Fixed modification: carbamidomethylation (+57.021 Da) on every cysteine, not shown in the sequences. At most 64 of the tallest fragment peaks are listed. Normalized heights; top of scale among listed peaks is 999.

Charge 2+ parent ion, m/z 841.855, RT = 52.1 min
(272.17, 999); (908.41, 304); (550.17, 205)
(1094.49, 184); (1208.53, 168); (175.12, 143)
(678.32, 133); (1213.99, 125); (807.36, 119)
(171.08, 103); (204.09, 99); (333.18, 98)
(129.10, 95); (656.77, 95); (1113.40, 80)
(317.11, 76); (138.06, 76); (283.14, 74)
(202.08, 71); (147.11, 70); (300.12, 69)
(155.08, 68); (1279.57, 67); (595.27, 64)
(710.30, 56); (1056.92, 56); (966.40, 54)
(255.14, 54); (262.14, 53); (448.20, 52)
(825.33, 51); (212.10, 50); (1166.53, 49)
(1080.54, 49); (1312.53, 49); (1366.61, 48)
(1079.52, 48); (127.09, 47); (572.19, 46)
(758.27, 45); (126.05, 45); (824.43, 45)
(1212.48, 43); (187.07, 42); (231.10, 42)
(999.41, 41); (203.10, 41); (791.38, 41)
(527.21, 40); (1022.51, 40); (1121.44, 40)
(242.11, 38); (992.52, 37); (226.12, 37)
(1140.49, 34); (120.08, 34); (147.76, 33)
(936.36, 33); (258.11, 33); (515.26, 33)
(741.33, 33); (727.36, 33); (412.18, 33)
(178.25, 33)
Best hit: SNDSANWTEYQDPR
Chance of being right: 0.99
Elemental formula: C70H99N21O28
Calculated mass: 1681.6968 Da
Bond coverage: 11 of 13
Precursor neutral mass: 1681.695 Da
Order not shown by the fragments: S1-N2, Q11-D12
Identified fragments:
- y1+, 175.12
- b2+, 202.08
- int TE-CO, 203.10
- int TE, 231.10
- y2-NH3+, 255.14
- y2+, 272.17
- b3+, 317.11
- y4+, 515.26
- b6-NH3+, 572.19
- y5+, 678.32
- b7-NH3+, 758.27
- y6+, 807.36
- y7+, 908.41
- y8+, 1094.49
- y9+, 1208.53
- y10+, 1279.57
- y11+, 1366.61

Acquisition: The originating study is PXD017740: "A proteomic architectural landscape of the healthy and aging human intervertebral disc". organism=Homo sapiens. Sample conditions: material: intervertebral disc; extract: 4M guanidine hydrochloride extract, tryptic peptides; fraction: high pH reversed-phase fraction 2. The peptides come from proteins digested with trypsin. Spectra from Orbitrap Fusion Lumos, fragmentation method HCD.